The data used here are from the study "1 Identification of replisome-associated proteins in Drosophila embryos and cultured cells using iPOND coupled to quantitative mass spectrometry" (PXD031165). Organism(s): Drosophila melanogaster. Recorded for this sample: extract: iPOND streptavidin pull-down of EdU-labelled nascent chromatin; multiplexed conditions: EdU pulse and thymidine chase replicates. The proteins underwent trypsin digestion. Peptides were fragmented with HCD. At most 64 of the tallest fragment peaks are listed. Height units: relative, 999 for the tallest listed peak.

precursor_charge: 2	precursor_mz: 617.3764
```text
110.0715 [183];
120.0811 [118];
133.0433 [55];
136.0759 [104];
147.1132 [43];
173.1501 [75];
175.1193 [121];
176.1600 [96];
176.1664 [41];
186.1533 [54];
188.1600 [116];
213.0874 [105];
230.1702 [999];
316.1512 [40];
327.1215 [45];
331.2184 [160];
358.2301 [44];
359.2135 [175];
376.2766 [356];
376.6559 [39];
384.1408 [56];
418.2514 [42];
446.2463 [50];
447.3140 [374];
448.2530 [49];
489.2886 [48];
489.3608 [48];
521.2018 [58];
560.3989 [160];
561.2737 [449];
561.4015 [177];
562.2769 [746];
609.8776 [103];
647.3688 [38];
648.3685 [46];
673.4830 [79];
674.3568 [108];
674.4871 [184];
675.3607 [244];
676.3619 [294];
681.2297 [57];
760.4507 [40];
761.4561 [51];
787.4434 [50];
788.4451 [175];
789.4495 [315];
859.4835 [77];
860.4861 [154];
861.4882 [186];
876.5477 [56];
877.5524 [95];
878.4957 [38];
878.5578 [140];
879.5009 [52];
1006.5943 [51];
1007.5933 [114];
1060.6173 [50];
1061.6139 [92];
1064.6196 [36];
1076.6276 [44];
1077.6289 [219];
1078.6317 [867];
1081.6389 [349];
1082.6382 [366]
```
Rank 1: (tmt)-ESDILAK(tmt) - 0.99
Modified residues: a TMT 6/10/11-plex tag on the N-terminus and a TMT 6/10/11-plex tag on K7
Molecular formula: C49[13C]8H98N10[15N]2O17
Precursor mass error: +0.0 ppm
Intensity explained: 30%
Neutral mass: 1232.738 Da
Ion assignments:
whole tag 230.1702
SDI internal 316.1512
a1 331.2184
b1 359.2135
y1 376.2766
a2 418.2514
b2 446.2463
y2 447.3140
y3 560.3989
b3 561.2737
y4 673.4830
b4 674.3568
b5 787.4434